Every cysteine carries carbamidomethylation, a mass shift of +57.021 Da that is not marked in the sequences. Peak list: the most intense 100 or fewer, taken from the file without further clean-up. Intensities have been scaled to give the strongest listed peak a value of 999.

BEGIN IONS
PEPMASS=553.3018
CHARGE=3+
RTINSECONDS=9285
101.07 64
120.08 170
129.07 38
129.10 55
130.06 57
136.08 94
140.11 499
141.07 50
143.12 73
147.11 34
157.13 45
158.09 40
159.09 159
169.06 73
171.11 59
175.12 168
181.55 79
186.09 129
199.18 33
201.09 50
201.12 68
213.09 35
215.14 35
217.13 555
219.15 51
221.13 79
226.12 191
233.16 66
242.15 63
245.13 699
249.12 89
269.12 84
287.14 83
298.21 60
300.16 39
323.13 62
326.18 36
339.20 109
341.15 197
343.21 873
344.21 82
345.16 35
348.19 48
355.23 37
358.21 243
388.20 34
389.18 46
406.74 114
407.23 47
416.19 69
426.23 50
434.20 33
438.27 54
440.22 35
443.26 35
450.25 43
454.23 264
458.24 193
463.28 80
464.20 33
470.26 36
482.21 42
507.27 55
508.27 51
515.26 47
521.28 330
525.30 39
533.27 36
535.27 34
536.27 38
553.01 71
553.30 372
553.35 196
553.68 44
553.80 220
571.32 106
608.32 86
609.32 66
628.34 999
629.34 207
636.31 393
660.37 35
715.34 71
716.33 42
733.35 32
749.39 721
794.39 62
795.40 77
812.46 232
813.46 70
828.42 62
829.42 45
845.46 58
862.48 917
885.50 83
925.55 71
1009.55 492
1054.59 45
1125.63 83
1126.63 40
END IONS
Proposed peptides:
  ANTFVAELK(prop)GLDPAR: 90%
PTMs: propionylation on K9 | Chemical formula: C74H120N20O23 | Calculated mass: 1656.8835 Da | Matched intensity: 37% | Source protein: Malate dehydrogenase, mitochondrial (MDH2, P40926) | Protein positions: 177-191 | Taxon: Homo sapiens | Neutral mass: 1656.884 Da | Residues whose order the peaks leave open: A1-N2, P13-A14
Annotated peaks: Imm-F 120.08; a2 158.09; b2-NH3 169.06; y1 175.12; b2 186.09; b3-H2O 269.12; b3 287.14; internal VAE 300.16; y3-NH3 326.18; y3 343.21; y3 13C 344.21; internal TFV 348.19; internal LK(prop)G 355.23; y7++ 406.74; y7++ 13C 407.23; b4-H2O 416.19; b4 434.20; y4 458.24; y8++ 463.28; internal K(prop)GLD 470.26; b9-NH3++ 507.27; b5-H2O 515.26; b5 533.27; prec+++ 553.30; y5 571.32; y6 628.34; y6 13C 629.34; b7-H2O 715.34; b7-NH3 716.33; b7 733.35; y7 812.46; y7 13C 813.46; b8-H2O 828.42; b8-NH3 829.42; y8 925.55; y9 1054.59; y10 1125.63; y10 13C 1126.63

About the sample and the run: Species listed for the study: Escherichia coli and Homo sapiens. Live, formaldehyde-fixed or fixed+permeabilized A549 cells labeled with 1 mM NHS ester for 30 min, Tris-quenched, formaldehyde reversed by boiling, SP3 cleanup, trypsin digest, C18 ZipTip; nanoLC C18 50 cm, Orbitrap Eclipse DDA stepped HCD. Sample details: strain: A549; material: cells; treatment: 4% formaldehyde fixation; dose: 1 mM labeling reagent; time: 30 min labeling; medium: Ham's F-12K with 10% FBS. Digested with trypsin. Data were collected with HCD fragmentation on Orbitrap Eclipse.